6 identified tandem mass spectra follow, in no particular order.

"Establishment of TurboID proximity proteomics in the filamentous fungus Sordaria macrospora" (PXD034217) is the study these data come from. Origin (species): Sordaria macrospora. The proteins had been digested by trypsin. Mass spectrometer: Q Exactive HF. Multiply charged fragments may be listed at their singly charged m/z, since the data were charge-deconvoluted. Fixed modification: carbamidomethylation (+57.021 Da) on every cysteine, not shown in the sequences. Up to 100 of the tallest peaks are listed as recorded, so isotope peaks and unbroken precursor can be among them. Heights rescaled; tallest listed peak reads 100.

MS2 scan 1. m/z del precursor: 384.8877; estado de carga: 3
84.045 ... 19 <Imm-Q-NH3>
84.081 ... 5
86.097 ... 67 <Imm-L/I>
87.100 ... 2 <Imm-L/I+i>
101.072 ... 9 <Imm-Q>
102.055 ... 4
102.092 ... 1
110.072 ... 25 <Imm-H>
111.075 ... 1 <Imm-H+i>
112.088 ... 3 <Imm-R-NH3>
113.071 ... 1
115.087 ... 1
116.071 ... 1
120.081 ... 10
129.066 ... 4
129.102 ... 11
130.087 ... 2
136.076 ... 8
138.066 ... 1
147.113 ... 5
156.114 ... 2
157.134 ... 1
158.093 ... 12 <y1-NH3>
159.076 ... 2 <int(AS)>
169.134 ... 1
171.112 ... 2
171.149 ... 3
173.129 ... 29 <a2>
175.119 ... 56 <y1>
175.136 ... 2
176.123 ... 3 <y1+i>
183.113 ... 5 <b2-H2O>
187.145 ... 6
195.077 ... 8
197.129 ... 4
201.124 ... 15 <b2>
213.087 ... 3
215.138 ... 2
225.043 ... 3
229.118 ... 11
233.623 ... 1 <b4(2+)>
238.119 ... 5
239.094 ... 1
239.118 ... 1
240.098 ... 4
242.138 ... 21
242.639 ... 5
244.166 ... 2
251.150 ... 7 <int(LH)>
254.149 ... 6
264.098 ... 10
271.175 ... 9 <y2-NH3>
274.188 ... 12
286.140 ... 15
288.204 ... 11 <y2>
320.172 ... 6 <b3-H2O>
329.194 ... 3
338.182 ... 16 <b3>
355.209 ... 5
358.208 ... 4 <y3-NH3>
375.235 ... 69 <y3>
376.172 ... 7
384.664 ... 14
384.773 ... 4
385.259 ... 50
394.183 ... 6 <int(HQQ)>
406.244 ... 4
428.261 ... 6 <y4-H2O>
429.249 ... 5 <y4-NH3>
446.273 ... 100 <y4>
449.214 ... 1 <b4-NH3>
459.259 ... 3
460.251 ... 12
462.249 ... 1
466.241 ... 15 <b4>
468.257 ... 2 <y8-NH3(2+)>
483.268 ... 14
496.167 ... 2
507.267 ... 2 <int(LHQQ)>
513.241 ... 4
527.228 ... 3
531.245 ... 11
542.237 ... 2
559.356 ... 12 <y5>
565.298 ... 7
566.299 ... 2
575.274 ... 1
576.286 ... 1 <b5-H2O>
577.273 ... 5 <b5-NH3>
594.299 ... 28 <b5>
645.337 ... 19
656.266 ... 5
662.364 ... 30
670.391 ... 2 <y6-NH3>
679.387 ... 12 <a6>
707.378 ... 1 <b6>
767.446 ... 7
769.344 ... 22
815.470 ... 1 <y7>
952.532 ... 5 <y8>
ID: SLHQQLASLR, near certain
Modified residues: none

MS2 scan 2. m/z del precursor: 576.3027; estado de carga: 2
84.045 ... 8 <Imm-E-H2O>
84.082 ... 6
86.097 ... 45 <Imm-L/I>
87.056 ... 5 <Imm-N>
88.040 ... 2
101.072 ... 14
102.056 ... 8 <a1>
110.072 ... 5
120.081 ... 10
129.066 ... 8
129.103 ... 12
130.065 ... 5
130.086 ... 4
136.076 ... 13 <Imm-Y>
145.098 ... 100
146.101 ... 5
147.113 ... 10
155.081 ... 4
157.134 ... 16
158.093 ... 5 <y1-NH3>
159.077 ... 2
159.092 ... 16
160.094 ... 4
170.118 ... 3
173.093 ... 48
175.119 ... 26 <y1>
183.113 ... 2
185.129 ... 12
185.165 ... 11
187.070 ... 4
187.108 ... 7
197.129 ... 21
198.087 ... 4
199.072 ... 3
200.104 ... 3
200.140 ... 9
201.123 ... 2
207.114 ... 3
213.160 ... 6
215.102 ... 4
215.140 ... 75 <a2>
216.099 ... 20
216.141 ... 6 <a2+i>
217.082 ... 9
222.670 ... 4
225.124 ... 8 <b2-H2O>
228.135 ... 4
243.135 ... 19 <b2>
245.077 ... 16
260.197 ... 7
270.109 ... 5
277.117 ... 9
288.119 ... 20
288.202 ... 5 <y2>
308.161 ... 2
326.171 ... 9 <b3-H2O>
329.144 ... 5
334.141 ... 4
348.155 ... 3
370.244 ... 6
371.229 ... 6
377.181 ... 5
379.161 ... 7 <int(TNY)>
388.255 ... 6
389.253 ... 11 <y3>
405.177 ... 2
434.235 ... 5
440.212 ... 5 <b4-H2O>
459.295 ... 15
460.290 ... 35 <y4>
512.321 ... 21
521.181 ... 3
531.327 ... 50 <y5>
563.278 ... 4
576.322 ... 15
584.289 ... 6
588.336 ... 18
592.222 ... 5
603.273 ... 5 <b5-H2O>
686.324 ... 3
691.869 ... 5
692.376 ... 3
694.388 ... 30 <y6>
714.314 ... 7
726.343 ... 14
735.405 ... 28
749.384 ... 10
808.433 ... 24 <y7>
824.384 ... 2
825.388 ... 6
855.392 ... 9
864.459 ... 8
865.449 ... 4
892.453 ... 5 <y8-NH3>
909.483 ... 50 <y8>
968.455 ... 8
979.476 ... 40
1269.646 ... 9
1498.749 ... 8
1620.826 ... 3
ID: EITNYAATIR, near certain
Modified residues: none

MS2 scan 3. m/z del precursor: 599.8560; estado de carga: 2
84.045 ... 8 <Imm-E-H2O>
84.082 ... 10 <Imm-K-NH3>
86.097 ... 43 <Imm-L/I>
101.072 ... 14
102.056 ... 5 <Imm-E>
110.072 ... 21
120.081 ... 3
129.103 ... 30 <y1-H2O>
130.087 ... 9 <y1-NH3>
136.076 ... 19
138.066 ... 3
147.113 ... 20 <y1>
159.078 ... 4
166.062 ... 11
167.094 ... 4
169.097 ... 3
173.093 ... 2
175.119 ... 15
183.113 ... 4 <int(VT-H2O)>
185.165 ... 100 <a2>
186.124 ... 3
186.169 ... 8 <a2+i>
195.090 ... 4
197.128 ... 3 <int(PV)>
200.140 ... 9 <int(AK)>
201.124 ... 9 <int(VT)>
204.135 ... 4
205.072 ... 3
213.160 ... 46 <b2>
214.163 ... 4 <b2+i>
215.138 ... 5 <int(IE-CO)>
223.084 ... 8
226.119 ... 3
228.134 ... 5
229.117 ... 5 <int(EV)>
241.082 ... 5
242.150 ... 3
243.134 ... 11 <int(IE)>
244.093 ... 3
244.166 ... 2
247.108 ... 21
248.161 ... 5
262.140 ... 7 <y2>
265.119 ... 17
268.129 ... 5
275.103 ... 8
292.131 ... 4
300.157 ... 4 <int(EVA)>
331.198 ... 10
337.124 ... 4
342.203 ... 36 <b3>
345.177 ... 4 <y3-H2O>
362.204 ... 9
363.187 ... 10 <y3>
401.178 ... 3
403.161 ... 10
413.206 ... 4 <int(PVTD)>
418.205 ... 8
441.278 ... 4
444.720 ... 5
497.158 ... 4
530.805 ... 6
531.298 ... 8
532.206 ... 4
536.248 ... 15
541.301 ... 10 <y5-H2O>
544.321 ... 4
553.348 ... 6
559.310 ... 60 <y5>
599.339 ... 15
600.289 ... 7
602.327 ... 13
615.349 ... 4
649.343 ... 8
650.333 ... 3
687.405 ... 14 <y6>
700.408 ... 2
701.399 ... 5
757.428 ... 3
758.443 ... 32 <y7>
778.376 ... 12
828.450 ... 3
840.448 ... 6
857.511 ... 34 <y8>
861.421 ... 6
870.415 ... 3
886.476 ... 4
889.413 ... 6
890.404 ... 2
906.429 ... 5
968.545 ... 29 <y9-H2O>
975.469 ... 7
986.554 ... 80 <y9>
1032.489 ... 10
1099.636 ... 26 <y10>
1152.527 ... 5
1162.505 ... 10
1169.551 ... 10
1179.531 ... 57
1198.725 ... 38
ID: VIEVAKPVTDK, near certain
Modified residues: none

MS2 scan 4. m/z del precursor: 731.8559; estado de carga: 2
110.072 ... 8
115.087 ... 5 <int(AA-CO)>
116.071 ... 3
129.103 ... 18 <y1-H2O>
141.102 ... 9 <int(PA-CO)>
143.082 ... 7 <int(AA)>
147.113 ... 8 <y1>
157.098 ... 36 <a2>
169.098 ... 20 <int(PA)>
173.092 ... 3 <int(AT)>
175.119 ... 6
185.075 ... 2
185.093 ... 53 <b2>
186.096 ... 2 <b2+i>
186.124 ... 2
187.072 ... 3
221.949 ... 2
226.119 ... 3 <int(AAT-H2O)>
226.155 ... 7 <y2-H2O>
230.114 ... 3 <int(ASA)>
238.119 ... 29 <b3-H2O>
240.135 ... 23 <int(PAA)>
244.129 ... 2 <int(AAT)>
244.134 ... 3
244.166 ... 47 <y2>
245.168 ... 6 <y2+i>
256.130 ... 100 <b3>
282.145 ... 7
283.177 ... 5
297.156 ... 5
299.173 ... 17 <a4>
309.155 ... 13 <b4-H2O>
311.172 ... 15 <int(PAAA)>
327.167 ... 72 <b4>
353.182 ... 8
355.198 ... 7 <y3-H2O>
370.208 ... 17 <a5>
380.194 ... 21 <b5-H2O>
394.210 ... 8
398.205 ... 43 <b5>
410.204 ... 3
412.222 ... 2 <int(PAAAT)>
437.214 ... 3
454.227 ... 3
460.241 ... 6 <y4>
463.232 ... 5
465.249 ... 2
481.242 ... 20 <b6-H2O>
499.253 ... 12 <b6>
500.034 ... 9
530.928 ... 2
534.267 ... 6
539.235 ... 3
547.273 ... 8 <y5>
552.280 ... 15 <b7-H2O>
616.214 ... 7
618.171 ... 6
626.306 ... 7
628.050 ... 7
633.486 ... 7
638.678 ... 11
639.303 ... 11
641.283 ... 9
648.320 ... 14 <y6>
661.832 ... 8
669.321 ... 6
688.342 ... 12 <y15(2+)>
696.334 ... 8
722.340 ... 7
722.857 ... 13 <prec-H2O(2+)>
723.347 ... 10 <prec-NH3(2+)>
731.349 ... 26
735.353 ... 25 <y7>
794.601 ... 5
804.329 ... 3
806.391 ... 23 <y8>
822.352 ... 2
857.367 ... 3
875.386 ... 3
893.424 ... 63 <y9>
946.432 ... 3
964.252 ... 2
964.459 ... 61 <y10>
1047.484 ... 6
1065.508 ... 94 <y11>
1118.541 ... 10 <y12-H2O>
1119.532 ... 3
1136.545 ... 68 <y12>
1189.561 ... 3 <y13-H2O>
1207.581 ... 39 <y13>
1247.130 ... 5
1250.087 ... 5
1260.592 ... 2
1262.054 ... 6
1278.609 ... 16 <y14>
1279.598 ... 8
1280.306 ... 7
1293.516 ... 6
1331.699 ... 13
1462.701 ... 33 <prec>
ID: SPAAATASASTSSEPK, near certain
Modified residues: none

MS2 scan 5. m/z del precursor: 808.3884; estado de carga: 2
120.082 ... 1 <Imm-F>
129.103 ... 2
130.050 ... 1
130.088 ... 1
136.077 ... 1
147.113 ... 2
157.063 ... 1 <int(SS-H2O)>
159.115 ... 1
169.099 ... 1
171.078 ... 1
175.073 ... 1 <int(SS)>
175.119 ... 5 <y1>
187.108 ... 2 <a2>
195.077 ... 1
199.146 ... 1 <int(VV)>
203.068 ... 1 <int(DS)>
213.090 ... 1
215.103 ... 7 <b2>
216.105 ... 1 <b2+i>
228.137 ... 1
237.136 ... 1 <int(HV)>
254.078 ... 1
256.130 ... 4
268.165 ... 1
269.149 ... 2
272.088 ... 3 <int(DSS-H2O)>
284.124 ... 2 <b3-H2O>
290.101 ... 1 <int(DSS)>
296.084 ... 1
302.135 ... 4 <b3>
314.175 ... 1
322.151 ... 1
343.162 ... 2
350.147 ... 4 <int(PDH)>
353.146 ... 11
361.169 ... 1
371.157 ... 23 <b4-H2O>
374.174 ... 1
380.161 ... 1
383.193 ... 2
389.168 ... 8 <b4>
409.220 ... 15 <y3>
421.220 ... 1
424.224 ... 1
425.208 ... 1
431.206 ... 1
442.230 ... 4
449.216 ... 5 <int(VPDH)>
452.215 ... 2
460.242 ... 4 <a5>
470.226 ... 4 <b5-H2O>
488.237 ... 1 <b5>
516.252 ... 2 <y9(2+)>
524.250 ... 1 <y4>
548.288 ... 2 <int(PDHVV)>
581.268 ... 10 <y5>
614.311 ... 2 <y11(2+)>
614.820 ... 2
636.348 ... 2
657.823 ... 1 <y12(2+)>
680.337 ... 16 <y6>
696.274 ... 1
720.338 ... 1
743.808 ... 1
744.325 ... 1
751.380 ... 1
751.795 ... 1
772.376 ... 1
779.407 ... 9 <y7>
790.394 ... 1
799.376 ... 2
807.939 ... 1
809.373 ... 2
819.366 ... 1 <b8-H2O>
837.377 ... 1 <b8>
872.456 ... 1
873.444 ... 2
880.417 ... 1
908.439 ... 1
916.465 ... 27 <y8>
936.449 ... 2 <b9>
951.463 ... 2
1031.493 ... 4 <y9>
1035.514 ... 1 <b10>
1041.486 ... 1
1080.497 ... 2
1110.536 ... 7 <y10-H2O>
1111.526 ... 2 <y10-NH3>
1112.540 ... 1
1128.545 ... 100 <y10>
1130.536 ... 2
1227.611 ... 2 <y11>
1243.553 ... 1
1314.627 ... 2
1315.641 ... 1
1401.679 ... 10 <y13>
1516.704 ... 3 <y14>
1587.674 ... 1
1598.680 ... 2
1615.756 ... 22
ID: VDSSVPDHVVGDSFR, near certain
Modified residues: none

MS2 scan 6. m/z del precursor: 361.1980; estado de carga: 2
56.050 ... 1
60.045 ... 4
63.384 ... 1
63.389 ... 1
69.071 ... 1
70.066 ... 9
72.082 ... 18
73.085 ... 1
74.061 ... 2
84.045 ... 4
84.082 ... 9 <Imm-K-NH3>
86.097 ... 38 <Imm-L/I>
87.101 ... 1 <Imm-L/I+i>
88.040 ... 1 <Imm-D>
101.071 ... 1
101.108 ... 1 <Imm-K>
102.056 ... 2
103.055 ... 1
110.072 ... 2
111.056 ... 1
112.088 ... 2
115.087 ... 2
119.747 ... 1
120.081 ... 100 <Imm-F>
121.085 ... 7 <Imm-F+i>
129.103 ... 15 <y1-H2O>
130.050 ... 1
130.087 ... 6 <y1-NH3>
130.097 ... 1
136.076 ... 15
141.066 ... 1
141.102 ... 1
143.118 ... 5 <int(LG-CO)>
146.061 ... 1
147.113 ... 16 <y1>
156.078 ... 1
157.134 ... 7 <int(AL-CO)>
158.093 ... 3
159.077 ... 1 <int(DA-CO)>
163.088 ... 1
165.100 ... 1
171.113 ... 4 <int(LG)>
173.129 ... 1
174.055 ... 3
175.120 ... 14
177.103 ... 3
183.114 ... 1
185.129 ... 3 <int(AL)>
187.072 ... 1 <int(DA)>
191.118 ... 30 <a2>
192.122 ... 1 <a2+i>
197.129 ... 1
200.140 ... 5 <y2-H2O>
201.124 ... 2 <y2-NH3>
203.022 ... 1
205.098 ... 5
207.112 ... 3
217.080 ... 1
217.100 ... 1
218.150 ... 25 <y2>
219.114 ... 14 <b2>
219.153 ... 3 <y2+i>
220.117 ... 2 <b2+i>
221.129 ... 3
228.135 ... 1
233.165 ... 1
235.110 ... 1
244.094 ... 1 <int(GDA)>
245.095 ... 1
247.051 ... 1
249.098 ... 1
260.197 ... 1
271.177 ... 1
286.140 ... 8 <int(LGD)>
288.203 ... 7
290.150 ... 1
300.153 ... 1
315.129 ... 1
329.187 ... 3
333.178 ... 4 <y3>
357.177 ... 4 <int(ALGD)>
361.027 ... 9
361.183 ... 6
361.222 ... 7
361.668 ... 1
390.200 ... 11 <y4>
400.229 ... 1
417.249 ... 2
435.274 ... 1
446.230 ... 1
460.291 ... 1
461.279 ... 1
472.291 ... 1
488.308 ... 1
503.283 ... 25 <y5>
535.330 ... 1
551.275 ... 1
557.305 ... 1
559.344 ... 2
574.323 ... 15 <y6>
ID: FALGDAK, near certain
Modified residues: none